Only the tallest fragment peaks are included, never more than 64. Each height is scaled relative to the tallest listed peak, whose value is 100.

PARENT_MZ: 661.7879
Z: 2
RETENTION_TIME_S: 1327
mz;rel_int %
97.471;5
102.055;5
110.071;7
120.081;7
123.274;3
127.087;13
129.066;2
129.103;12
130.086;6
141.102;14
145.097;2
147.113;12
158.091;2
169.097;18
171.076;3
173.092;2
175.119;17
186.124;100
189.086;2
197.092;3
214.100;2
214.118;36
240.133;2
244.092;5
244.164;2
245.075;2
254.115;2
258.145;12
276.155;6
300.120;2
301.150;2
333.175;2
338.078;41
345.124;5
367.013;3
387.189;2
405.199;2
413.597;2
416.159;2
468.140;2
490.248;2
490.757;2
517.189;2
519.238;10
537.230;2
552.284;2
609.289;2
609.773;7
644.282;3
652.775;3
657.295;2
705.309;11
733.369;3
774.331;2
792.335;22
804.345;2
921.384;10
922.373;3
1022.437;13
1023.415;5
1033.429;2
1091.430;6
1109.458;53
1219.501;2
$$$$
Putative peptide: NVSTESGENEEK
Chance of being right: 0.99
PTMs: none | Calculated monoisotopic mass: 1321.5634 Da | Precursor error: -1.6 ppm | Bonds covered: 9 of 11 | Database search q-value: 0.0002 | Species: Mus musculus | Observed mass: 1321.561 Da | Residues the ladder does not order: N1-V2, G7-E8
Explained peaks:
immonium E	102.06
y1-H2O	129.10
y1-NH3	130.09
y1	147.11
int(ST-H2O)	171.08
a2	186.12
int(ST)	189.09
b2-NH3	197.09
b2	214.12
int(EN)	244.09
y2-H2O	258.15
y2	276.16
b3	301.15
y3-H2O	387.19
y3	405.20
y4	519.24
precursor-H2O++	652.78
y6	705.31
y7-H2O	774.33
y7	792.34
b8	804.35
y8	921.38
y9	1022.44
y10	1109.46

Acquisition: The sample originates from Mus musculus. Recorded for this sample: genotype: wild type. Peptides were produced with trypsin as the protease. Instrument: Q Exactive Plus, HCD.